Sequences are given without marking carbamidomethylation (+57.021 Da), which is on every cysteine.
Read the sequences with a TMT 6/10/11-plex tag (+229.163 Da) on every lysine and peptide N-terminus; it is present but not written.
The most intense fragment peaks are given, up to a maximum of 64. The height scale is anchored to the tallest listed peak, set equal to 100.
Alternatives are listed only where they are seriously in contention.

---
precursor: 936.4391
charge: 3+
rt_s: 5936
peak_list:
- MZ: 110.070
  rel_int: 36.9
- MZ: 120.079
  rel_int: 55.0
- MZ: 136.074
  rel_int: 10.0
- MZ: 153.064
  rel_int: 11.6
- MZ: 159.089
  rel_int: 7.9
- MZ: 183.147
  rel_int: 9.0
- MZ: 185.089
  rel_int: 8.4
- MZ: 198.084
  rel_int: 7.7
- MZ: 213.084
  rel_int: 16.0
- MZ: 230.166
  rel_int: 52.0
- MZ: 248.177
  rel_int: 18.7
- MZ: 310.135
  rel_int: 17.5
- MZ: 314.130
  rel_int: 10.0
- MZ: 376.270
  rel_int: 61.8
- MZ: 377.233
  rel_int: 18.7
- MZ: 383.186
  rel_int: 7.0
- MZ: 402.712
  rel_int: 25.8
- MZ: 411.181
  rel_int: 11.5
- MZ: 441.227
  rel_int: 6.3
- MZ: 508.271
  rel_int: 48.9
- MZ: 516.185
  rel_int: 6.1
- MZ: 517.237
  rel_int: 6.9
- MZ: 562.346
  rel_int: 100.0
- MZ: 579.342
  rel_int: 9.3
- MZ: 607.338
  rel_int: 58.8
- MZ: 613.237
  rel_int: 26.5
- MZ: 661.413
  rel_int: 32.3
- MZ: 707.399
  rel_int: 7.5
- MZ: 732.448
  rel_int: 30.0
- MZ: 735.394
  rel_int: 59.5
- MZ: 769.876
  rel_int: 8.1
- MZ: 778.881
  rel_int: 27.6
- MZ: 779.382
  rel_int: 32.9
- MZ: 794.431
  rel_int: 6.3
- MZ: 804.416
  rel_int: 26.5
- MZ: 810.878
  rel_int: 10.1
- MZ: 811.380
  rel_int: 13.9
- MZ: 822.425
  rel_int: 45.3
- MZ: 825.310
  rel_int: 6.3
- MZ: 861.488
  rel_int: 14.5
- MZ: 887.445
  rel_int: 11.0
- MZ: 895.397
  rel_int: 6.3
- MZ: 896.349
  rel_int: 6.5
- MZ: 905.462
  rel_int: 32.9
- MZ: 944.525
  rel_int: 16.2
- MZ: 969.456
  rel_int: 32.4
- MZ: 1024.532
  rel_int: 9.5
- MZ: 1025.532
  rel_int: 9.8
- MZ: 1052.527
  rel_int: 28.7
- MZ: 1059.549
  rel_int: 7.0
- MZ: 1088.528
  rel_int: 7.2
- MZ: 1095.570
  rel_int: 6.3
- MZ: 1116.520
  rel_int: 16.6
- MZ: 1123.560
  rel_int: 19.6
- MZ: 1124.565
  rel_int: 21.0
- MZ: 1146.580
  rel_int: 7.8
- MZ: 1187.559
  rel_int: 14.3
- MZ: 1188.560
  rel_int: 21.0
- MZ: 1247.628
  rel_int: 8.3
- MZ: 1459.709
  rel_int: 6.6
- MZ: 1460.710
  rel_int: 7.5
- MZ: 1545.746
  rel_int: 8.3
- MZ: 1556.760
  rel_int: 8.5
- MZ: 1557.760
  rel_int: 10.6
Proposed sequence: FMVQSM[Oxidation]FAPPDTSDM[Oxidation]EAVWK
Confidence: secure, 99%
PTMs: oxidation on M6 and oxidation on M15 | Formula: C120[13C]8H193N25[15N]2O37S3 | Mass error: -16.6 ppm | Backbone bonds with an ion: 13 of 19 | From protein: Vesicle-associated membrane protein-associated protein B (Vapb, Q9QY76) | Neutral mass: 2806.295 Da
Fragment assignments: {"120.079": "immonium F", "159.089": "immonium W", "185.089": "internal PD-CO", "213.084": "internal PD", "230.166": "tag ion", "310.135": "internal PPD", "314.130": "internal PDT", "376.270": "y1", "377.233": "b1", "411.181": "internal PPDT", "508.271": "b2", "516.185": "internal PDTSD", "562.346": "y2", "579.342": "a3", "607.338": "b3", "613.237": "internal PPDTSD", "661.413": "y3", "707.399": "a4", "732.448": "y4", "735.394": "b4", "778.881": "y12-CH4SO++", "779.382": "y12-CH4SO++ M+1", "794.431": "a5", "804.416": "b5-H2O", "810.878": "y12++", "811.380": "y12++ M+1", "822.425": "b5", "861.488": "y5", "905.462": "b6-CH4SO", "944.525": "y6-CH4SO", "969.456": "b6", "1052.527": "b7-CH4SO", "1059.549": "y7-CH4SO", "1088.528": "a7", "1116.520": "b7", "1123.560": "b8-CH4SO", "1124.565": "b8-CH4SO M+1", "1146.580": "y8-CH4SO", "1187.559": "b8", "1188.560": "b8 M+1", "1247.628": "y9-CH4SO", "1459.709": "y11-CH4SO", "1460.710": "y11-CH4SO M+1", "1556.760": "y12-CH4SO", "1557.760": "y12-CH4SO M+1"}

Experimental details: The sample derives from Mus musculus. Sample details: run type: fraction series; material: striatum; mixed conditions: vehicle + L-dopa and sitagliptin + L-dopa; fraction: fraction 07. Proteins were digested with trypsin. Acquired on Orbitrap Exploris 240 with HCD.